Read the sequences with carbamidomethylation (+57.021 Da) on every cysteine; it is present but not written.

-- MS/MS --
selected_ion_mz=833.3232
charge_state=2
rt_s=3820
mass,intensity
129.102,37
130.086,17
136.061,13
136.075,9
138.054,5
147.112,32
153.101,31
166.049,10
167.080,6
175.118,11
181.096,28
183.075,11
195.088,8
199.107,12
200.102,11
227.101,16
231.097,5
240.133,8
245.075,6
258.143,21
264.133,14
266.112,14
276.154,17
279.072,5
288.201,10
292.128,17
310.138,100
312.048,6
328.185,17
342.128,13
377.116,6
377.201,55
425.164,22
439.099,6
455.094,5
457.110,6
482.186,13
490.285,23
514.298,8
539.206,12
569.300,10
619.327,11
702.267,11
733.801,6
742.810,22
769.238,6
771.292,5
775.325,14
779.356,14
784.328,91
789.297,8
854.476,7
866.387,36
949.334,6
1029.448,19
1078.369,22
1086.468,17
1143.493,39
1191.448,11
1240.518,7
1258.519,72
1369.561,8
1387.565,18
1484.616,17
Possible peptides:
1. T[+79.9663]PEDGGYSCEITEK, probability 99%
Elemental formula: C65H101N16O31PS
Calculated mass: 1664.6277 Da
Error: +2.5 ppm
Species: Rattus norvegicus
Measured neutral mass: 1664.632 Da
Peak labels: y1-H2O (129.102), y1-NH3 (130.086), Imm-Y (136.075), y1 (147.112), b2-H3PO4 (181.096), int. PE-CO (199.107), int. PE (227.101), int. TE (231.097), int. ED (245.075), y2-H2O (258.143), y2 (276.154), b2 (279.072), b3-H3PO4 (310.138), int. PED (342.128), y3 (377.201), b4-H3PO4 (425.164), b5-H3PO4 (482.186), y4 (490.285), b6-H3PO4 (539.206), y5 (619.327), b7-H3PO4 (702.267), y13-H2O++ (733.801), y13++ (742.810), y6 (779.356), parent-H3PO4++ (784.328), b8-H3PO4 (789.297), y7 (866.387), b9-H3PO4 (949.334), y8 (1029.448), b10-H3PO4 (1078.369), y9 (1086.468), y10 (1143.493), b11-H3PO4 (1191.448), y11-H2O (1240.518), y11 (1258.519), y12-H2O (1369.561), y12 (1387.565), y13 (1484.616)

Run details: The study's record names Macaca mulatta and Rattus norvegicus. Protease: trypsin. Recorded on Q Exactive.